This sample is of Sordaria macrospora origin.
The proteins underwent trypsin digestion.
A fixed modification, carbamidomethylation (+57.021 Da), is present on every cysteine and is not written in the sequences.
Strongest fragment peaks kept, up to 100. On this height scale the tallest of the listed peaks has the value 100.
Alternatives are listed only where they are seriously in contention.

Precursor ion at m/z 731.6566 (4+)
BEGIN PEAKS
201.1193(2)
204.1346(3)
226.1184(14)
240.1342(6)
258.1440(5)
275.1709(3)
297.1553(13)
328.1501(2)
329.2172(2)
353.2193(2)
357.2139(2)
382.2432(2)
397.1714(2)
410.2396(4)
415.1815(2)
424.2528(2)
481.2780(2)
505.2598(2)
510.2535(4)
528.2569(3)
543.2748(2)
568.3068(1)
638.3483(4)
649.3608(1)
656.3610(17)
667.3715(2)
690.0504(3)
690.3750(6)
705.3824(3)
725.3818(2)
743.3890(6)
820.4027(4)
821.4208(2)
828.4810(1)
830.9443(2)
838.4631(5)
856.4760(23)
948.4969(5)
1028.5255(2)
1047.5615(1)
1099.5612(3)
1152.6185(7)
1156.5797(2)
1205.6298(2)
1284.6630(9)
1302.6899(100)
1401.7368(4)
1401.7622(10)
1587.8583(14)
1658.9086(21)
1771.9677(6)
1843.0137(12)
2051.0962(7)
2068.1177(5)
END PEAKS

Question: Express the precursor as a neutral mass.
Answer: The expression (m/z − 1.00728) × 4 evaluates to 2922.597 Da.

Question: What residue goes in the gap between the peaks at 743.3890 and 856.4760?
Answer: The residue mass of leucine or isoleucine (L/I) is 113.0841, which matches the gap of 113.0870.

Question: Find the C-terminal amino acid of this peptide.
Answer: Lysine [K].

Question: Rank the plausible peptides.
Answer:
- TVKPTESIPQAIASVVPGTVKDSITEAGK (high, 99%)

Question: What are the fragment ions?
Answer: 1302.6899 is y13, 856.4760 is b8, 1658.9086 is y17, 656.3610 is b6, 226.1184 is internal PQ, 1587.8583 is y16, 297.1553 is internal PQA, 1843.0137 is y19, 1401.7622 is y14, 1284.6630 is y13-H2O, 2051.0962 is y21-NH3, 1152.6185 is b11, 1771.9677 is y18, 743.3890 is b7, 838.4631 is b8-H2O, 258.1440 is y3-NH3, 948.4969 is y9, 2068.1177 is y21, 410.2396 is internal IPQA, 638.3483 is b6-H2O, 820.4027 is y8, 690.0504 is y21+++, 275.1709 is y3, 705.3824 is y7, 204.1346 is y2, 725.3818 is b7-H2O, 357.2139 is internal ASVV, 329.2172 is b3, 481.2780 is internal PQAIA, 328.1501 is internal PTE, 505.2598 is y5, 1205.6298 is y12, 415.1815 is internal PTES, 353.2193 is internal VVPG, 828.4810 is a8, 568.3068 is b11-NH3++, 1047.5615 is y10

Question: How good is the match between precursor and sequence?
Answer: Error in ppm: +2.0 (calculated m/z 731.6551).